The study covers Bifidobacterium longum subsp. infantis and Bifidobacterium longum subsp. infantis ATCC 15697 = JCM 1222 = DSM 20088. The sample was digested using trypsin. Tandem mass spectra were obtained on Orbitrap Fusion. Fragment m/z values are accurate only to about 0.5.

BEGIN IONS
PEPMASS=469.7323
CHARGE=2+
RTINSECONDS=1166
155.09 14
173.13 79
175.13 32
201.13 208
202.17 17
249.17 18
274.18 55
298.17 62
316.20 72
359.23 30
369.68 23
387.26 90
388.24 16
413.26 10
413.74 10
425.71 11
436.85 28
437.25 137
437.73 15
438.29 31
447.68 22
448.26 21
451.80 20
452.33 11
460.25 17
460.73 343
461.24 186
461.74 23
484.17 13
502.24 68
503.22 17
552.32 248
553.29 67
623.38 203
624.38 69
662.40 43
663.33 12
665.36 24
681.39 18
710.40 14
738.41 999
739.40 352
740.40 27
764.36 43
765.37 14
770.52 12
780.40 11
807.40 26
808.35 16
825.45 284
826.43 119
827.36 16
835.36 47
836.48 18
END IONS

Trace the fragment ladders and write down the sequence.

Precursor m/z 469.7323 at 2+ works out to 937.450 Da neutral mass.

The y-ion series, read from the C-terminus, with a start of 19.018 (water plus a proton):
y1 175.13: +156.11 = R
y2 274.18: +99.05 = V
y3 437.25: +163.07 = Y
y4 552.32: +115.07 = D
y5 623.38: +71.06 = A
y6 738.41: +115.03 = D
y7 825.45: +87.04 = S
What remains between the final y ion and the whole peptide (MH+)? 113.01 = L/I

The b series goes from the N-terminus, and its starting value is a proton (1.007):
b2 201.13: +200.12 = a gap that fits A + E, or C + P, or L/I + S, or T + V (order open)
b3 316.20: +115.07 = D
b4 387.26: +71.06 = A
b5 502.24: +114.98 = D
b6 665.36: +163.12 = Y
b7 764.36: +99.00 = V
From the last b ion to the whole peptide (MH+ - H2O): 156.09 = R

The peptide that matches is LSDADYVR, with a calculated mass of 937.451 Da. Note that the steps do not separate L from I.

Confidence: near certain, 99%
Fragment assignments:
ion	m/z
a2+	173.13
y1+	175.13
b2+	201.13
y2+	274.18
b3-H2O+	298.17
b3+	316.20
a4+	359.23
y6++	369.68
b4+	387.26
b4+ isotope	388.24
y3+	437.25
p-H2O++	460.73
b5+	502.24
b5+ isotope	503.22
y4+	552.32
y4+ isotope	553.29
y5+	623.38
y5+ isotope	624.38
b6+	665.36
y6+	738.41
y6+ isotope	739.40
b7+	764.36
b7+ isotope	765.37
y7-H2O+	807.40
y7+	825.45
y7+ isotope	826.43